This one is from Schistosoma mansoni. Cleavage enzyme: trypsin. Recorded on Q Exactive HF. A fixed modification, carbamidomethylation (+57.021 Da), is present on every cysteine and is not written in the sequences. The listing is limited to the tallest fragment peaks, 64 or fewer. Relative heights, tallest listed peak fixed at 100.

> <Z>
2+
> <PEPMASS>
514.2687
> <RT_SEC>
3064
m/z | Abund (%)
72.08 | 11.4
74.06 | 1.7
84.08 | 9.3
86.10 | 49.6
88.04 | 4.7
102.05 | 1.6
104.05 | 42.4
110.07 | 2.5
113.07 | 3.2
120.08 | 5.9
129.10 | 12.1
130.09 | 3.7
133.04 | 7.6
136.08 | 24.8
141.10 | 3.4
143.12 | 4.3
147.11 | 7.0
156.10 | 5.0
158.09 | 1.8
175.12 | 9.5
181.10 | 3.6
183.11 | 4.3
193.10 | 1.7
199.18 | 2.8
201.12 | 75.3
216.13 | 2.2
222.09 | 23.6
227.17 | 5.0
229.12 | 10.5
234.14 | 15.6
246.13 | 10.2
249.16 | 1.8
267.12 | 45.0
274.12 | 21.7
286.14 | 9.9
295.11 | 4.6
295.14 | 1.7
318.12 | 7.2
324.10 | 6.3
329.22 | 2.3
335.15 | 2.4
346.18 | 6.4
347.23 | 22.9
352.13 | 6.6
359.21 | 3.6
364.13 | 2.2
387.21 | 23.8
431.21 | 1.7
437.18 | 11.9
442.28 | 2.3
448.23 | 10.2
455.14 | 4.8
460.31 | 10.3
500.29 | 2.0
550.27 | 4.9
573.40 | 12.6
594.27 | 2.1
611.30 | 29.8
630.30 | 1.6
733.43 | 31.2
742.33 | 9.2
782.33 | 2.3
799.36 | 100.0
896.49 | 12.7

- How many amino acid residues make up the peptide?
  Peptide length = 8 residues.

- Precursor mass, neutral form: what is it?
  1026.523 Da [(m/z − 1.00728) × 2].

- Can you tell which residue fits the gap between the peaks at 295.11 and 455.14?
  The two peaks differ by 160.03; this matches cysteine (C) with carbamidomethylation, residue mass 160.03.

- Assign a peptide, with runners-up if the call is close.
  {"MYCLILSK": 0.99}

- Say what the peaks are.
  L/I immonium = 86.10, a2+ = 267.12, M immonium = 104.05, y6+ = 733.43, Y immonium = 136.08, internal CLI = 387.21, y3+ = 347.23, y2+ = 234.14, y7+ = 896.49, y5+ = 573.40, y1-H2O+ = 129.10, internal YCL = 437.18, y4+ = 460.31, K-NH3 immonium = 84.08, C(cam) immonium = 133.04, y1+ = 147.11, internal YCLI = 550.27, b3+ = 455.14, b2+ = 295.11, y1-NH3+ = 130.09, y3-H2O+ = 329.22, y2-H2O+ = 216.13, internal CLIL = 500.29
Probable second peptide in the scan: DIGMYICR (2+, m/z 514.24): y1+ = 175.12, b2+ = 229.12, b3+ = 286.14, y2+ = 335.15, y3+ = 448.23, y4+ = 611.30, y5+ = 742.33, y6+ = 799.36